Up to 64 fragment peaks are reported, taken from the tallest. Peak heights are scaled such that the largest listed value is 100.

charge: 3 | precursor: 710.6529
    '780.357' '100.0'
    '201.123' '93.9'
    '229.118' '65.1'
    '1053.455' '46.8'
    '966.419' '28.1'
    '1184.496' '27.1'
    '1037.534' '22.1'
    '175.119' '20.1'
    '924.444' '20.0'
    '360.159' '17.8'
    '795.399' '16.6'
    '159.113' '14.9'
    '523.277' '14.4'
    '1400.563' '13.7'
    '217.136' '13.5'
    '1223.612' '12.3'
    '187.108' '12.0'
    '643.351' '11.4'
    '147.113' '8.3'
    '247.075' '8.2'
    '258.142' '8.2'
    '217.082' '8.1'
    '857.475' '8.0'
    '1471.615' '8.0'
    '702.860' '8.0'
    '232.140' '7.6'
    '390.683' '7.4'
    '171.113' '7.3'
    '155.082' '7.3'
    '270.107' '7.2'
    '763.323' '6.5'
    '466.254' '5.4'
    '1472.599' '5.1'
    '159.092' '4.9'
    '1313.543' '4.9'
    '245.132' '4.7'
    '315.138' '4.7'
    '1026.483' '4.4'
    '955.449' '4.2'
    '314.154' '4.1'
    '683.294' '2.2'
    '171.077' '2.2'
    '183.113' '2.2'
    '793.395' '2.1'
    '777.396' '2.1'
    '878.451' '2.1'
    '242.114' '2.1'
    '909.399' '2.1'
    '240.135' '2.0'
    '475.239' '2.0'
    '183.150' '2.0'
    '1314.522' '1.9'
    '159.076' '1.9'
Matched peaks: 175.12 y1 +R, 232.14 y2 +G, 466.25 y4 +PH, 523.28 y5 +G, 780.36 y7 +PC(+57.02), 390.68 y7^2, 909.40 y8 +E, 966.42 y9 +G, 1053.46 y10 +S, 1184.50 y11 +M, 1313.54 y12 +E, 1400.56 y13 +S, 1471.62 y14 +A, 229.12 b2 +DL, 360.16 b3 +M, 763.32 y7-NH3, 201.12 a2, 155.08 internal-GP, 159.08 internal-AS, 159.11 internal-SV-CO, 171.11 internal-VA, 187.11 internal-SV, 217.08 internal-SE, 217.14 internal-LM-CO, 245.13 internal-LM
Putative peptide: DLMISVASEMSGEPC(+57.02)GPHGR [almost certain]
Elemental formula: C86H140N26O31S3
Theoretical neutral mass: 2128.9340 Da
Bond coverage: 14 of 19
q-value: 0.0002
Measured neutral mass: 2128.937 Da
Order not shown by the fragments: D1-L2, I4-V6, P14-C15, P17-H18

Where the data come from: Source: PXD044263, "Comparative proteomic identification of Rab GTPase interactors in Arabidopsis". The biological source of the sample is Arabidopsis thaliana. Recorded for this sample: strain: Col-0; material: roots; treatment: naphthyl acetic acid; dose: 5 µM; time: 3 days after treatment (17 days growth); medium: 0.3x Murashige and Skoog, 1% sucrose, liquid; extract: anti-GFP co-immunoprecipitation of crosslinked microsomes. Digest: trypsin. The measurements were made on Q Exactive.